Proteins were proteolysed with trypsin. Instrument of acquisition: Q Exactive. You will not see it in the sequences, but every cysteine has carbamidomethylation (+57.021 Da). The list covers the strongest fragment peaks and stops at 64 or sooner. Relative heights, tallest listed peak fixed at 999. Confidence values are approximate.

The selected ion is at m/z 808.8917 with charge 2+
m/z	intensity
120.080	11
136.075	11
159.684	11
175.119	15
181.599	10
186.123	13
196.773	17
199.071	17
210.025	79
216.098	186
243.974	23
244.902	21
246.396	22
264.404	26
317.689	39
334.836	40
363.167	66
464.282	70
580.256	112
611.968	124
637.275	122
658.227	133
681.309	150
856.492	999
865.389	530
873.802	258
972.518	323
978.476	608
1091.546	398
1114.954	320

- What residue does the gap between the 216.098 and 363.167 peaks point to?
  Gap 147.069: phenylalanine (F), residue mass 147.068.

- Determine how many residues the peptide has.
  Residue count: 13.

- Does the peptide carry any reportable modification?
  No modifications to list.

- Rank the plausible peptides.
  SQFYLIDIGSCWK
Certainty: 99%

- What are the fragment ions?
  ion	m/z
y8+	978.476
y7+	865.389
y9+	1091.546
b2+	216.098
y5+	637.275
y4+	580.256
b3+	363.167
b2-NH3+	199.071
imm(Y)	136.075
imm(F)	120.080

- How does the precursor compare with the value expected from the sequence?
  We calculate m/z 808.8925, so the error is -1.0 ppm.

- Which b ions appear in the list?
  b2 and b3.

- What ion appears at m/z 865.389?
  The ion observed at m/z 865.389 is y7+. It represents the last 7 residues (DIGSCWK), charge 1+.